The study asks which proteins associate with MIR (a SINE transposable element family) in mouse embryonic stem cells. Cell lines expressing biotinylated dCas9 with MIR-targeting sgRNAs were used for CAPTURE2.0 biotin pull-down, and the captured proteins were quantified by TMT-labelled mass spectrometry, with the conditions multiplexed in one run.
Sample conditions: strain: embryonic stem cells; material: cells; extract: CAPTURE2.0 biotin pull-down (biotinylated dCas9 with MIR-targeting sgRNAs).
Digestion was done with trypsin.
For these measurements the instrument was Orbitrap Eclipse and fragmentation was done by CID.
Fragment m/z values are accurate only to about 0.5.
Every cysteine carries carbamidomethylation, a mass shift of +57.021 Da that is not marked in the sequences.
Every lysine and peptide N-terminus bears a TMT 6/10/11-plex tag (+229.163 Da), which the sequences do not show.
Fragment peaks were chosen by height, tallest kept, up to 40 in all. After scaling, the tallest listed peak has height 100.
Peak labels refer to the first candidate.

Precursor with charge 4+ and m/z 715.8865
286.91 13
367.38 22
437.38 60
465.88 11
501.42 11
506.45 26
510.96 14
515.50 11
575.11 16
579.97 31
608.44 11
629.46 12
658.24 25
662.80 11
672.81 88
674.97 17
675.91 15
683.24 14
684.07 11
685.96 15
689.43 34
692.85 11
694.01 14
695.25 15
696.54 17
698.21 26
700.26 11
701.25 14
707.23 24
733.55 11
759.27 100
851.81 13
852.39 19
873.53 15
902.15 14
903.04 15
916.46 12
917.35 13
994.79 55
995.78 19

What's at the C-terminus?
Lysine, written K.

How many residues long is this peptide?
It contains 21 residues.

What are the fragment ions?
ion	m/z
y2 +KK	733.55
y2 2+	367.38
y5 2+ +TAD	510.96
y6 2+ +Q	575.11
y8 2+ +SL	674.97
y10 2+ +PA	759.27
y12 2+ +GE	852.39
y13 2+ +E	916.46
y15 2+ +GV	994.79
b3 2+ +RAD	286.91
b4 +G	629.46
b6 +ED	873.53
b6 2+	437.38
b7 2+ +G	465.88
b8 2+ +V	515.50
b9 2+ +E	579.97
b10 2+ +G	608.44
b11 2+ +E	672.81
y10 3+ or b8-H2O 2+	506.45

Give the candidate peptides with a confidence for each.
RADGEDGVEGEPASLQTADKK [0.99]

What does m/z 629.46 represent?
It is b4 at m/z 629.46: the first 4 residues (RADG), charge 1+.

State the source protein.
Remodeling and spacing factor 1 (Rsf1, E9PWW9), residues 803 to 823.

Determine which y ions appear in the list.
y2, y5, y6, y8, y10, y12, y13 and y15.